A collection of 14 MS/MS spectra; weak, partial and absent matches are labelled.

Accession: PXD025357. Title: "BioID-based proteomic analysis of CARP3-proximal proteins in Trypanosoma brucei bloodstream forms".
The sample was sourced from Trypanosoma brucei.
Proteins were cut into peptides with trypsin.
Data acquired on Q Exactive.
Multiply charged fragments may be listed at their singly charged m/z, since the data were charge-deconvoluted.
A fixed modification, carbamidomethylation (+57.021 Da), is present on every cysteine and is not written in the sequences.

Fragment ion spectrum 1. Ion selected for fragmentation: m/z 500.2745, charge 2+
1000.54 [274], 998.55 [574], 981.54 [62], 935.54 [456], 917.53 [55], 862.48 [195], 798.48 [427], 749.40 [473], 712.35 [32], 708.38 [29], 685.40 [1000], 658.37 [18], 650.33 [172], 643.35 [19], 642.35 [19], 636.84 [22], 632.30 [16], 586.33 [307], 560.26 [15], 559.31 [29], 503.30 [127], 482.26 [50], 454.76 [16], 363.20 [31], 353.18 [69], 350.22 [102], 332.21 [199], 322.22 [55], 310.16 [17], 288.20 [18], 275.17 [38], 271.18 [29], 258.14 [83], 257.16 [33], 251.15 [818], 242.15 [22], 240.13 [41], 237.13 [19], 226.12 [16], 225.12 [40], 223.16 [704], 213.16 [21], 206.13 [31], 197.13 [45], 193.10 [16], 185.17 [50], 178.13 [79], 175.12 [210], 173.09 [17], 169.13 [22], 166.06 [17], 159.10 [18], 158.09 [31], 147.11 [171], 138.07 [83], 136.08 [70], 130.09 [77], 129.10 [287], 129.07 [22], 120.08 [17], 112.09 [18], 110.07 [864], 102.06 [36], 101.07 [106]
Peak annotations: y1 (175.12); y2 (288.20); y5 (503.30); y6 (650.33); y7 (749.40); y8 (862.48); b2 (251.15); b3 (350.22); b7 (712.35); y1-17 (158.09); y2-17 (271.18); y6-64 (586.33); y7-64 (685.40); y8-64 (798.48); b3-18 (332.21); a2 (223.16); a3 (322.22); internal-LV-28 (185.17); internal-LV (213.16); imm. H (110.07); imm. R-17 (112.09)
Likeliest peptide: HLVM[Oxidation]GSAIR, 0.99

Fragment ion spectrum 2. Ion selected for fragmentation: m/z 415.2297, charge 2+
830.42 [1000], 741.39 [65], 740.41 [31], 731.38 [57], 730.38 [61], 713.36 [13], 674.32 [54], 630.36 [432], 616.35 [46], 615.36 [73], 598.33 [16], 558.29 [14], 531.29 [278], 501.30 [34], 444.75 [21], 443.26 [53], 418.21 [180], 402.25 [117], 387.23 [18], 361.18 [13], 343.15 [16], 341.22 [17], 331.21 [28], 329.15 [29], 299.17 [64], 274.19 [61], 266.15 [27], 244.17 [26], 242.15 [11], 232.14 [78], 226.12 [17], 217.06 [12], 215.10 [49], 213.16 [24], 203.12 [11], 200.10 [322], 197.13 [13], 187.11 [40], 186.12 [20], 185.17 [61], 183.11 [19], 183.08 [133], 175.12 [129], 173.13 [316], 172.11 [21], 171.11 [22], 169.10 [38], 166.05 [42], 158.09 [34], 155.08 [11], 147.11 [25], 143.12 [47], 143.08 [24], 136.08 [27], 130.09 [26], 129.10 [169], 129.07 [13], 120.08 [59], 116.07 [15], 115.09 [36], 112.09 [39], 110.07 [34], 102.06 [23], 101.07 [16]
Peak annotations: y1 (175.12); y2 (232.14); y3 (361.18); y4 (418.21); y5 (531.29); y5(2+) (266.15); y6 (630.36); b2 (200.10); b3 (299.17); y1-17 (158.09); y7-18 (740.41); y7-17 (741.39); b2-17 (183.08); a2 (172.11); internal-QVL (341.22); imm. Q (101.07); imm. E (102.06); imm. R-17 (112.09)
Likeliest peptide: AQVLGEGR, 0.99

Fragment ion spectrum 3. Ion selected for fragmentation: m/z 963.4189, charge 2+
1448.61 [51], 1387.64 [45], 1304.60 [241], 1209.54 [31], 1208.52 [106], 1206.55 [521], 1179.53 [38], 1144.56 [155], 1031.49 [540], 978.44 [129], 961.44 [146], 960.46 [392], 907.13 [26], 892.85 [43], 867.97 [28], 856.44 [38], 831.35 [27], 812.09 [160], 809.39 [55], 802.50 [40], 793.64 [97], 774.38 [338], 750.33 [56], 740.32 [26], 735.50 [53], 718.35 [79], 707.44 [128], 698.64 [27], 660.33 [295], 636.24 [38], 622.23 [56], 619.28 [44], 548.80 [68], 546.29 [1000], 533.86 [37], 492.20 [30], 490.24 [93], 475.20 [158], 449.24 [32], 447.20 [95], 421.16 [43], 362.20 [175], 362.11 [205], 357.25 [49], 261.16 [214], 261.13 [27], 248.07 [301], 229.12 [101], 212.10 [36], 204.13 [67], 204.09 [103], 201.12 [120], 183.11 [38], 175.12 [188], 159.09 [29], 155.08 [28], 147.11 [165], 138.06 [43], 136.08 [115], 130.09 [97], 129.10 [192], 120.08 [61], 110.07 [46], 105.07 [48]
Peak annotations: y1 (147.11); y2 (204.13); y3 (261.16); y4 (362.20); y5 (449.24); y6 (546.29); y7 (660.33); y8 (774.38); y9 (960.46); y10 (1031.49); y11 (1144.56); y12 (1304.60); b2 (248.07); b3 (362.11); b4 (475.20); b5 (622.23); y1-18 (129.10); y1-17 (130.09); y13-64 (1387.64); b7-64 (831.35); a4 (447.20); internal-NP (212.10); internal-LM[Oxidation]C (421.16); imm. W (159.09)
Likeliest peptide: SCNLM[Oxidation]CLAWNNPSTGGK, 0.99

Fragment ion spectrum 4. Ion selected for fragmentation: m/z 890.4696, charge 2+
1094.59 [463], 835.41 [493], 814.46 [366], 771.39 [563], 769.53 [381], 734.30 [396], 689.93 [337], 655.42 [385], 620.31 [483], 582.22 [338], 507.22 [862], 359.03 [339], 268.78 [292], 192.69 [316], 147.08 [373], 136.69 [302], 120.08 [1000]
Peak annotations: y7 (835.41); b5 (620.31); internal-PFFD (507.22); imm. F (120.08)
Likeliest peptide: IPFFDILVPTVDTM[Oxidation]R, 0.60; another sequence or form, 0.40

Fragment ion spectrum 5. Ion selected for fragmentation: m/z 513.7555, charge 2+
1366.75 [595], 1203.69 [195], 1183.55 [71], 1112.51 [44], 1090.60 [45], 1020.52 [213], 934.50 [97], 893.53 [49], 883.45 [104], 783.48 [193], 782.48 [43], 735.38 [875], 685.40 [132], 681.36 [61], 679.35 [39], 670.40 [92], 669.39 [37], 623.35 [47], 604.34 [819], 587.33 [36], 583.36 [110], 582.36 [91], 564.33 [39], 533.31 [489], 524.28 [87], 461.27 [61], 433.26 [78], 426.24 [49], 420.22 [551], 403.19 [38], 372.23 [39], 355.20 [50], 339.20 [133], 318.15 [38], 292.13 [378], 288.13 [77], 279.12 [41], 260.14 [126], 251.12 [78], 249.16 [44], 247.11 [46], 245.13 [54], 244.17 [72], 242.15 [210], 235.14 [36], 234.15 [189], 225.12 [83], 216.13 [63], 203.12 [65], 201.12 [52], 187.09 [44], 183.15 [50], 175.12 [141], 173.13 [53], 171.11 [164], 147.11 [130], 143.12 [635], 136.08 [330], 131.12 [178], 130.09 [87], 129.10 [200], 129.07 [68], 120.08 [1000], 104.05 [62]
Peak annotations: y1 (175.12); y4 (420.22); y5 (533.31); y6 (604.34); y7 (735.38); b3 (292.13); y2-17 (245.13); y4-17 (403.19); internal-LG-28 (143.12); internal-LG (171.11); internal-ALG (242.15); internal-FM-28 (251.12); internal-FM (279.12); imm. M (104.05); imm. F (120.08)
Likeliest peptide: SGFMALGTSR, 0.99

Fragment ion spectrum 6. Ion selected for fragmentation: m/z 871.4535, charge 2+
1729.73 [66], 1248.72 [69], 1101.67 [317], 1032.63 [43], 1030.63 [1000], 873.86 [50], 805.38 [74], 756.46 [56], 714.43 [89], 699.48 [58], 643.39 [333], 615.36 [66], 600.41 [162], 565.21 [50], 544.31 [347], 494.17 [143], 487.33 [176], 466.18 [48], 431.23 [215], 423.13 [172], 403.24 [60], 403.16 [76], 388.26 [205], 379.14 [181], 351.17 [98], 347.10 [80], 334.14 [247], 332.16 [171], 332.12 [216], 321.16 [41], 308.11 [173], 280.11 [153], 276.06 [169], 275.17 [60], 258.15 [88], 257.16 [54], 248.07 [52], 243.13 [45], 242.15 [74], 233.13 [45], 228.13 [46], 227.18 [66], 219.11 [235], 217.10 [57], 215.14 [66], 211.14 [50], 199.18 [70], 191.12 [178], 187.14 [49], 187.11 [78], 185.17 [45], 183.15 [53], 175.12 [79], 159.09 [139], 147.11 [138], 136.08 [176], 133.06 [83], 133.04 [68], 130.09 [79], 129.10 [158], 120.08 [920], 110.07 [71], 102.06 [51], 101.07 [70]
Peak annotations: y1 (147.11); y2 (275.17); y3 (388.26); y4 (487.33); y5 (600.41); y6 (699.48); y9 (1030.63); y10 (1101.67); b2 (219.11); b3 (334.14); b4 (494.17); y1-18 (129.10); y1-17 (130.09); y2-18 (257.16); y2-17 (258.15); a2 (191.12); a4 (466.18); internal-LQ (242.15); internal-DC-28 (248.07); internal-DC (276.06); internal-CF-28 (280.11); internal-CF (308.11); internal-APY (332.16); internal-ADC (347.10); internal-CFA (379.14); internal-DCF (423.13); internal-PYAV (431.23); internal-PYAVL (544.31); internal-PYAVLV (643.39); imm. Q (101.07); imm. F (120.08); imm. C(cam) (133.04); imm. Y (136.08)
Likeliest peptide: FADCFAPYAVLVLQK, 0.99

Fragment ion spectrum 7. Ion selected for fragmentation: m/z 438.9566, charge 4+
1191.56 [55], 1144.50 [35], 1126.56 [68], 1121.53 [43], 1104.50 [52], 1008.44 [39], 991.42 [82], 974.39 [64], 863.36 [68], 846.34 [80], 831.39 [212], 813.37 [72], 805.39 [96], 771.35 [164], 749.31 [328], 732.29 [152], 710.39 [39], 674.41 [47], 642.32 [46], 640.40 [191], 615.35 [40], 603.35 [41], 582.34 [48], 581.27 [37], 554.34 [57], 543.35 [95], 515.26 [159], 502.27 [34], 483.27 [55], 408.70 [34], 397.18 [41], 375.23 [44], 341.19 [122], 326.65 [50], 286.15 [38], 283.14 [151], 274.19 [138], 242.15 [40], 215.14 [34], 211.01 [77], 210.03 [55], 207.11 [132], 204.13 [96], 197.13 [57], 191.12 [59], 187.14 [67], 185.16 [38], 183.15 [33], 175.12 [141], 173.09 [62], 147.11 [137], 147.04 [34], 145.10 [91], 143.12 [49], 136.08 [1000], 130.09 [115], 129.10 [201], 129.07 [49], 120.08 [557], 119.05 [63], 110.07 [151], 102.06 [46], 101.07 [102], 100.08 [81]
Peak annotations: y1 (147.11); y2 (204.13); y3 (341.19); y6 (642.32); y7 (805.39); y1-18 (129.10); y1-17 (130.09); y10-17 (1191.56); a2 (283.14); imm. Q (101.07); imm. H (110.07); imm. F (120.08); imm. Y (136.08)
Likeliest peptide: YFAYQM[Oxidation]KYDSVHGK, 0.90

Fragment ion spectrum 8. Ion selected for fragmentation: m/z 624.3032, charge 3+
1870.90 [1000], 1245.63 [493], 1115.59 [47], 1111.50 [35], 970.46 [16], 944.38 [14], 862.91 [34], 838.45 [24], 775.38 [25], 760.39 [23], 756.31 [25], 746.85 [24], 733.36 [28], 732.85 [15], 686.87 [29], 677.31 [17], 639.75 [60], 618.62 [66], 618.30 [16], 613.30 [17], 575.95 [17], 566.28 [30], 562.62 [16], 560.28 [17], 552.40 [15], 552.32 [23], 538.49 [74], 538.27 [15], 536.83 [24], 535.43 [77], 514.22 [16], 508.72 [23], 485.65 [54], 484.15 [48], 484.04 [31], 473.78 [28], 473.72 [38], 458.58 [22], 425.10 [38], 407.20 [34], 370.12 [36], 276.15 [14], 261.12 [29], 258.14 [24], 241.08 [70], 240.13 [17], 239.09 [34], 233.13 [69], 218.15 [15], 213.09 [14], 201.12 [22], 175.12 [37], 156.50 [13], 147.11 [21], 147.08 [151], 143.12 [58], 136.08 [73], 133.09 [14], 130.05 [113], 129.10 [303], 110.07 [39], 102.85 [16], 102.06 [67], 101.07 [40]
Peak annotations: y1 (147.08); y3 (407.20); y7 (760.39); y10 (1115.59); y12(2+) (686.87); b2 (241.08); b3 (370.12); b6 (756.31); b9 (1111.50); b13(2+) (732.85); b15(2+) (862.91); y1-17 (130.05); a2 (213.09); parent-18(3+) (618.30); parent-17(3+) (618.62); parent (1870.90); imm. Q (101.07); imm. E (102.06); imm. Y (136.08)
Likeliest peptide: [Gln->pyro-Glu]-QEEEKEAQRPGAKPYQ, 0.90

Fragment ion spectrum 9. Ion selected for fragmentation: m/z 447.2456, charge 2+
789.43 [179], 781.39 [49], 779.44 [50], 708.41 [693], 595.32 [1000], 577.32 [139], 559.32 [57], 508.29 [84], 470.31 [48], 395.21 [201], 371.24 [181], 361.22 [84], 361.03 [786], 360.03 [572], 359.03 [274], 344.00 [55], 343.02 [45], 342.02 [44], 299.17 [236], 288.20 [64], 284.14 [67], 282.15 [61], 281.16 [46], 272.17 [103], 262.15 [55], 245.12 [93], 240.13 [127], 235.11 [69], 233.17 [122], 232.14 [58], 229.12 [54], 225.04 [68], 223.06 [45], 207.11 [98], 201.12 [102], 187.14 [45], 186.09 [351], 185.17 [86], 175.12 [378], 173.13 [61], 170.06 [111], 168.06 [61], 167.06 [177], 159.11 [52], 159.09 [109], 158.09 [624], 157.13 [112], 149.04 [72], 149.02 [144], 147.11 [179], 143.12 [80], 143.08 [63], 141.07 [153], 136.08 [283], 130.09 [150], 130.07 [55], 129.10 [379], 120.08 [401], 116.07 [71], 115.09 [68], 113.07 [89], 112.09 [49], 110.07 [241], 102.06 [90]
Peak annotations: y1 (175.12); y2 (262.15); y3 (361.22); y5 (595.32); y6 (708.41); y7 (779.44); b2 (186.09); b3 (299.17); y2-17 (245.12); b3-18 (281.16); b3-17 (282.15); a2 (158.09); imm. R-17 (112.09); imm. F (120.08)
Likeliest peptide: NALFSVSR, 0.99

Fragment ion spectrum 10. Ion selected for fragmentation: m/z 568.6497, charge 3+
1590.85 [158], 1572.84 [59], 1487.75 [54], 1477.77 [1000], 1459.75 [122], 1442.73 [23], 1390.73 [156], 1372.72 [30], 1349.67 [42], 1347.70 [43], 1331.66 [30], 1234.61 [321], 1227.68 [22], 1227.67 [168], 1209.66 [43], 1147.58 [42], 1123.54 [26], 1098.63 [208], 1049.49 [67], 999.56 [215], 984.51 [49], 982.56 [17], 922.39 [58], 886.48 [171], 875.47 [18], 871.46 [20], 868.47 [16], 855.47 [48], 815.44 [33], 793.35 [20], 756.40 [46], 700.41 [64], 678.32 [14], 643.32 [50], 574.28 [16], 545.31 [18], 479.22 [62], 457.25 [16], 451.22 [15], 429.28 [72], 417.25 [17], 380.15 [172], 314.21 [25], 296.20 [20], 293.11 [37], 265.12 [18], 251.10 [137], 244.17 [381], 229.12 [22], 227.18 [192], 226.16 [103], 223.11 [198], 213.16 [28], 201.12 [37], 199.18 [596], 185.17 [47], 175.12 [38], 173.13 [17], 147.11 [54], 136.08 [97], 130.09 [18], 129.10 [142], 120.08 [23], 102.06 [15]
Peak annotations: y1 (147.11); y2 (244.17); y4 (429.28); y6 (700.41); y7 (815.44); y8 (886.48); y9 (999.56); y10 (1098.63); y11 (1227.67); y12 (1390.73); y13 (1477.77); y14 (1590.85); b2 (227.18); b3 (314.21); y1-18 (129.10); y1-17 (130.09); y2-18 (226.16); y8-18 (868.47); y11-18 (1209.66); y12-18 (1372.72); y13-18 (1459.75); y14-18 (1572.84); b3-18 (296.20); a2 (199.18); internal-LS-28 (173.13); internal-VI-28 (185.17); internal-LS (201.12); internal-VI (213.16); internal-SY-28 (223.11); internal-EV (229.12); internal-SY (251.10); internal-YE-28 (265.12); internal-YE (293.11); internal-SYE (380.15); internal-RDGK (457.25); internal-SYEV (479.22); imm. E (102.06); imm. Y (136.08)
Likeliest peptide: LLSYEVIADRDGKPK, 0.99

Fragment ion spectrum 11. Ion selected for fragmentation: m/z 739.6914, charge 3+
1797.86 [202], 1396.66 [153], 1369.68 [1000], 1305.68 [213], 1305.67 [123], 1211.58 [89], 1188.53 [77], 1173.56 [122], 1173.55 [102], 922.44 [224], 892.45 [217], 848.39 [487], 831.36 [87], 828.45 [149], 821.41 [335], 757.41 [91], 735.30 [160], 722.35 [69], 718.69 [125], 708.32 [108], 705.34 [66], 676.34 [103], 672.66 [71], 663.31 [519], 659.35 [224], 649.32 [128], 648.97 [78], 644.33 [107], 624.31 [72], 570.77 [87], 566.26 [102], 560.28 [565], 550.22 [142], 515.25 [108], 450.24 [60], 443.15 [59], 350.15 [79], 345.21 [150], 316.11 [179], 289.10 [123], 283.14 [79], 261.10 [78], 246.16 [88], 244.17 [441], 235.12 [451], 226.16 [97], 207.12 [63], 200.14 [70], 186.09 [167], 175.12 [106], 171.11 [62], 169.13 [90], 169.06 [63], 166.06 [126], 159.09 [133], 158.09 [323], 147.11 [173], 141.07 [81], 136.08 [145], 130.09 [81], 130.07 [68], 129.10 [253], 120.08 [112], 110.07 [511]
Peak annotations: y1 (147.11); y2 (244.17); y3 (345.21); y6 (708.32); y7 (821.41); y8 (892.45); y9(2+) (515.25); y11 (1173.56); y13 (1369.68); y17 (1797.86); b2 (186.09); b3 (283.14); b7 (735.30); b8 (848.39); b13(2+) (663.31); b14 (1396.66); y1-18 (129.10); y1-17 (130.09); y2-18 (226.16); y6-64 (644.33); y7-64 (757.41); y8-64 (828.45); y13-64 (1305.68); y13-18(2+) (676.34); b2-17 (169.06); b8-17 (831.36); a2 (158.09); internal-PH-28 (207.12); internal-PH (235.12); internal-DEA (316.11); internal-PHD (350.15); internal-PHDEA (550.22); imm. H (110.07)
Likeliest peptide: NAPHDEAIPVSGHAITM[Oxidation]DTPK, 0.99

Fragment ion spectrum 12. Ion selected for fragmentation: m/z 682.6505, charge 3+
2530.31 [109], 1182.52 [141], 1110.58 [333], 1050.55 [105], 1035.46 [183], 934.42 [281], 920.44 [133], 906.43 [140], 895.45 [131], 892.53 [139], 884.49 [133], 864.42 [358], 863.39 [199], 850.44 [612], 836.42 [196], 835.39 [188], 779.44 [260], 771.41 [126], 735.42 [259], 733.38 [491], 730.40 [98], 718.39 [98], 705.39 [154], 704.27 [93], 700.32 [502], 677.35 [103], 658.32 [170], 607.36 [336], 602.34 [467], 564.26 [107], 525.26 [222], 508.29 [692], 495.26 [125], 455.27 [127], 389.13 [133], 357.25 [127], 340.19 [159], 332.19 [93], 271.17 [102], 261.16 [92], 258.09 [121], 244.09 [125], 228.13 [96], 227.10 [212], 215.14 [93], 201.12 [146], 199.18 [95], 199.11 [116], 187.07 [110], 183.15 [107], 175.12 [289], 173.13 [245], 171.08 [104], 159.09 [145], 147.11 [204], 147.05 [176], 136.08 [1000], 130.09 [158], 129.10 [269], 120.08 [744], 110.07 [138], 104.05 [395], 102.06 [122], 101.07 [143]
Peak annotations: y1 (175.12); y4 (508.29); y5 (607.36); y6 (735.42); y7 (850.44); y9 (1050.55); b6 (704.27); y2-17 (271.17); y6-17 (718.39); y15-18(2+) (906.43); a1 (102.06); internal-PCM (389.13); imm. Q (101.07); imm. M (104.05); imm. Y (136.08)
Likeliest peptide: ESPCMVEYSIDQVGYLR, 0.90

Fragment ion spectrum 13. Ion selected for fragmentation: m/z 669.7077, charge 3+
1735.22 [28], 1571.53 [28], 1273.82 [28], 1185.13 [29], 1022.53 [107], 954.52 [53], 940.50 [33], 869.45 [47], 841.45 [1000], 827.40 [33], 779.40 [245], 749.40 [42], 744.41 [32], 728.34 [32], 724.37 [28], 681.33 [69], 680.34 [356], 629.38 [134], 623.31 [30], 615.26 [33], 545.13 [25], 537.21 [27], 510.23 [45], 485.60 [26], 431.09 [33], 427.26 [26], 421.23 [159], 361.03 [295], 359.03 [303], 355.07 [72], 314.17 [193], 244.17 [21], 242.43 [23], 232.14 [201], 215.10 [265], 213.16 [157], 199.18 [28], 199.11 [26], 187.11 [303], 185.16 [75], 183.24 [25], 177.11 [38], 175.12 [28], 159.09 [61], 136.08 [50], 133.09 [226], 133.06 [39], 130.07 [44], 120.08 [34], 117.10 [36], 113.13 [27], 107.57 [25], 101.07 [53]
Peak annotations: y1 (175.12); y6 (629.38); y7 (744.41); y8 (841.45); y8(2+) (421.23); y9 (954.52); b2 (213.16); b8 (869.45); b9 (940.50); a2 (185.16); imm. Q (101.07)
Likeliest peptide: VIILDEADALLPDAQAALR, 0.90

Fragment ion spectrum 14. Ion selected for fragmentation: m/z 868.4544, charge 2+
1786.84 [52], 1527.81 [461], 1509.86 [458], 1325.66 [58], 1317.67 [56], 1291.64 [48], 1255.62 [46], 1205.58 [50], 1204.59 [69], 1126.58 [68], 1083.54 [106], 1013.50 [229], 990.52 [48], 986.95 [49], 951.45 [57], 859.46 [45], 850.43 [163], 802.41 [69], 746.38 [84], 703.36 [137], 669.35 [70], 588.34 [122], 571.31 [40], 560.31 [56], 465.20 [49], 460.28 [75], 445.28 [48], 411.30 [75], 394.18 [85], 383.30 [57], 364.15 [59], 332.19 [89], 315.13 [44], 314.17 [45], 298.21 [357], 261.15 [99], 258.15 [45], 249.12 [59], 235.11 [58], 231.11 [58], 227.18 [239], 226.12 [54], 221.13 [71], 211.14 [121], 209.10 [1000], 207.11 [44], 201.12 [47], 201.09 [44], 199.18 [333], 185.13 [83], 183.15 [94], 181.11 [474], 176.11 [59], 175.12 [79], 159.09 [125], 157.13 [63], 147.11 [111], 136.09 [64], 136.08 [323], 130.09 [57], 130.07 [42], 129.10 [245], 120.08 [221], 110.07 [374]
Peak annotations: y1 (147.11); y2 (261.15); y3 (332.19); y4 (445.28); y5 (560.31); y6 (746.38); y7 (859.46); y10 (1204.59); y11 (1317.67); y13 (1527.81); b2 (209.10); b9 (990.52); b11 (1291.64); y1-18 (129.10); y1-17 (130.09); a2 (181.11); internal-PLISEE (669.35); imm. H (110.07); imm. W (159.09)
Likeliest peptide: HAPLISEELWDIANK, 0.99